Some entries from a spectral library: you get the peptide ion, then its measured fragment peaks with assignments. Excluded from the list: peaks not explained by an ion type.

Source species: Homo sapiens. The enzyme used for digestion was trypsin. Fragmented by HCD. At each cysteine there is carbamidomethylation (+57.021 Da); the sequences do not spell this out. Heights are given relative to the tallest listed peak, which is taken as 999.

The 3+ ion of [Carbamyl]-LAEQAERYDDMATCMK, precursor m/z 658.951
201.087: 126 "int(AE)"
228.134: 237 "b2"
240.097: 87 "int(EQ-H2O)"
251.102: 269 "int(YD-CO)"
258.108: 37 "int(EQ)"
262.087: 21 "int(TC)"
278.154: 87 "y2"
279.098: 126 "int(YD)"
311.135: 29 "int(AEQ-H2O)"
329.147: 41 "int(AEQ)"
357.178: 94 "b3"
438.184: 164 "y3"
539.232: 286 "y4"
610.268: 253 "y5"
645.765: 129 "y10^2"
710.286: 262 "y11^2"
736.800: 31 "y12-H2O^2"
741.309: 223 "y6"
745.805: 462 "y12^2"
800.829: 96 "y13-H2O^2"
801.331: 175 "y13-NH3^2"
809.837: 500 "y13^2"
841.411: 51 "b7"
856.342: 165 "y7"
865.343: 144 "y14-H2O^2"
874.356: 717 "y14^2"
900.873: 100 "y15-H2O^2"
909.875: 999 "y15^2"
971.357: 77 "y8"
1119.517: 25 "b9"
1134.414: 37 "y9"
1234.535: 122 "b10"
Match confidence: 0.99

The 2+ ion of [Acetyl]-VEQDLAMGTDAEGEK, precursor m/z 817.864
101.071: 81 "immonium Q"
102.055: 294 "immonium E"
114.091: 244 "a1"
129.102: 165 "y1-H2O"
130.086: 100 "y1-NH3"
142.086: 248 "b1"
147.113: 216 "y1"
159.076: 24 "int(GT)"
187.071: 69 "int(DA)"
201.087: 33 "int(AE)"
201.123: 60 "int(DL-CO)"
216.098: 18 "int(QD-CO)"
229.118: 18 "int(DL)"
240.097: 555 "int(EQ-H2O)"
244.092: 445 "int(QD)"
256.091: 33 "int(GTD-H2O)"
258.108: 295 "int(EQ)"
258.145: 28 "y2-H2O"
271.128: 281 "b2"
274.103: 25 "int(GTD)"
276.155: 29 "y2"
298.101: 32 "int(DAE-H2O)"
300.154: 60 "int(DLA)"
316.112: 25 "int(DAE)"
333.176: 493 "y3"
345.139: 68 "int(GTDA)"
355.124: 862 "int(EQD-H2O)"
357.176: 127 "int(QDL)"
373.134: 999 "int(EQD)"
399.185: 70 "b3"
428.213: 60 "int(QDLA)"
444.208: 86 "y4-H2O"
462.218: 209 "y4"
486.218: 26 "a4"
496.205: 25 "b4-H2O"
497.189: 31 "b4-NH3"
514.213: 804 "b4"
533.255: 340 "y5"
627.298: 301 "b5"
648.283: 199 "y6"
673.795: 54 "y13-H2O^2"
698.331: 123 "b6"
749.327: 153 "y7"
788.335: 73 "y8-H2O"
806.351: 925 "y8"
919.375: 78 "y9-H2O"
937.391: 663 "y9"
1008.427: 620 "y10"
1121.518: 206 "y11"
1219.508: 22 "y12-NH3"
1236.544: 158 "y12"
1347.566: 22 "y13-NH3"
Match confidence: 0.99